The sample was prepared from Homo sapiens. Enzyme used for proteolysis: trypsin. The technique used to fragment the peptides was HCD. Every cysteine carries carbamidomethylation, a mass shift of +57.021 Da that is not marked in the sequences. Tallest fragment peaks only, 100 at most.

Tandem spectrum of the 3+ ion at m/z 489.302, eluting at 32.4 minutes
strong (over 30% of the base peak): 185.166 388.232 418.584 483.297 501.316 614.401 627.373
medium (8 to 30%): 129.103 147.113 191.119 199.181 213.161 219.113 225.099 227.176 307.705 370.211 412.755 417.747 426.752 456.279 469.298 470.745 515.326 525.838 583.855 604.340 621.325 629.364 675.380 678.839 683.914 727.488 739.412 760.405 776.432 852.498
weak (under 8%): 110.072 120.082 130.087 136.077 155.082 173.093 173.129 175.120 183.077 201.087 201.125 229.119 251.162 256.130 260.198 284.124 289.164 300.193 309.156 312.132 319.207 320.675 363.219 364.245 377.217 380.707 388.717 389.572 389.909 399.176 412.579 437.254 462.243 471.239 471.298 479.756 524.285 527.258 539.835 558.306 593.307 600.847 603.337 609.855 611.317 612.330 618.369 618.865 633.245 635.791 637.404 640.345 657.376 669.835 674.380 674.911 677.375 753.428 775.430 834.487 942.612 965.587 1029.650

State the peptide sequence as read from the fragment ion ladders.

The neutral mass calculated from the precursor m/z 489.302 and charge 3+ is 1464.884 Da.

Starting from water plus a proton (19.018), the y series reads from the C-terminus:
y1 175.120: +156.102 = R
y2 289.164: +114.044 = N
y3 388.232: +99.068 = V
y4 501.316: +113.084 = L/I
y5 614.401: +113.085 = L/I
y6 727.488: +113.087 = L/I
y8 942.612: +215.124 = possibly K + S
y9 1029.650: +87.038 = S
The whole peptide (MH+) lies 436.24 above the last y ion, matching a gap, left open

The b ladder begins at 1.007 (a proton) and is read from the N-terminus:
b2 213.161: +212.154 = possibly L/I + V
b3 300.193: +87.032 = S
b4 437.254: +137.061 = H
b5 524.285: +87.031 = S
b6 611.317: +87.032 = S
b7 739.412: +128.095 = K
b8 852.498: +113.086 = L/I
b9 965.587: +113.089 = L/I

That gives [gap 212.154]SHSSKLLLVNR; these steps do not settle the rest. Each L may be isoleucine.

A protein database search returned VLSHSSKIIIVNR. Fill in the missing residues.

212.154 Da is VL, whose residues add up to 212.152.
Its calculated mass is 1464.878 Da, and the precursor gives 1464.884.

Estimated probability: 99%
Interpreted peaks: 175.120 [y1+] | 289.164 [y2+] | 388.232 [y3+] | 501.316 [y4+] | 251.162 [y4++] | 614.401 [y5+] | 307.705 [y5++] | 727.488 [y6+] | 364.245 [y6++] | 942.612 [y8+] | 1029.650 [y9+] | 515.326 [y9++] | 583.855 [y10++] | 389.572 [y10+++] | 627.373 [y11++] | 418.584 [y11+++] | 683.914 [y12++] | 456.279 [y12+++] | 213.161 [b2+] | 300.193 [b3+] | 437.254 [b4+] | 524.285 [b5+] | 611.317 [b6+] | 739.412 [b7+] | 370.211 [b7++] | 852.498 [b8+] | 426.752 [b8++] | 965.587 [b9+] | 483.297 [b9++] | 539.835 [b10++] | 618.369 [y11-H2O++] | 618.865 [y11-NH3++] | 674.911 [y12-H2O++] | 593.307 [b6-H2O+] | 834.487 [b8-H2O+] | 417.747 [b8-H2O++] | 185.166 [a2+] | 173.129 [internal LS-CO] | 199.181 [internal II-CO] | 201.125 [internal LS] | 225.099 [internal SH] | 227.176 [internal II] | 312.132 [internal SHS] | 110.072 [imm. H] | 389.909 [y10+++ isotope]